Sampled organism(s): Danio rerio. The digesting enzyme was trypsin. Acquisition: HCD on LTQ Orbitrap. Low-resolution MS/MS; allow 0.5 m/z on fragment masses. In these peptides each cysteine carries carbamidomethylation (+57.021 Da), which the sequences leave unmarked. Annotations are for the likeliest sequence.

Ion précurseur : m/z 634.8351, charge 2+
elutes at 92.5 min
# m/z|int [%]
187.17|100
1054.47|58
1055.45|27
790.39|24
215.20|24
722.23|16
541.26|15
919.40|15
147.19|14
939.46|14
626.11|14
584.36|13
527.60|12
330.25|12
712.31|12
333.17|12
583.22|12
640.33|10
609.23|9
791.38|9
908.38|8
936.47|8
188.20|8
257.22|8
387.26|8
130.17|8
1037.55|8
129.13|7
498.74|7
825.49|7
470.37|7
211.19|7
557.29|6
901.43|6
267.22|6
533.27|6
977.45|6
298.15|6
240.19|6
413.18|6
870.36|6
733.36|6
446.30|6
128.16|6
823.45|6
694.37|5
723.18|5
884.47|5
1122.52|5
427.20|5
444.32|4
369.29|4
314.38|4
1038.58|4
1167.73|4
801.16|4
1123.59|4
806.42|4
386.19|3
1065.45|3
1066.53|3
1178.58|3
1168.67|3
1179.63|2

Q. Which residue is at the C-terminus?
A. The residue is lysine (K).

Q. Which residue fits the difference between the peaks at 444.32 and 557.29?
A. The separation is 112.97, consistent with leucine or isoleucine (L/I) at residue mass 113.08.

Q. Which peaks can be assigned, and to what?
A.
- y1 +K, 147.19
- y2 +W, 333.17
- y3 +L, 446.30
- y4 +H, 583.22
- y5 +E, 712.31
- y6 +L, 825.49
- y6++, 413.18
- y7 +N, 939.46
- y7++, 470.37
- y8 +D, 1054.47
- y9 +L, 1167.73
- y9++, 584.36
- b2 +TL, 215.20
- b3 +D, 330.25
- b4 +N, 444.32
- b5 +L, 557.29
- b7 +EH, 823.45
- b8 +L, 936.47
- b9 +W, 1122.52
- y1-H2O, 129.13
- y1-NH3, 130.17
- y5-H2O, 694.37
- y8-NH3, 1037.55
- b4-NH3, 427.20
- b7-NH3, 806.42
- b8-NH3, 919.40
- a2, 187.17
- a8, 908.38
- precursor-H2O++, 626.11
- y8-NH3 iso1, 1038.58
- y8 iso1, 1055.45
- b9 iso1, 1123.59
- y9 iso1, 1168.67

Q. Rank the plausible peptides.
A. TLDNLEHLWK - near certain

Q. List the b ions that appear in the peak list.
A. b2, b3, b4, b5, b7, b8 and b9.

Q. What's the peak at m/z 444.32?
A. Peak m/z 444.32 -> b4: the first 4 residues (TLDN), charge 1+.

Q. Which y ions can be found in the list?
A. y1, y2, y3, y4, y5, y6, y7, y8 and y9.

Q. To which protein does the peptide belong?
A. Vitellogenin 3, phosvitinless isoform X1 (vtg3, A0AC58GPD5), residues 356 to 365.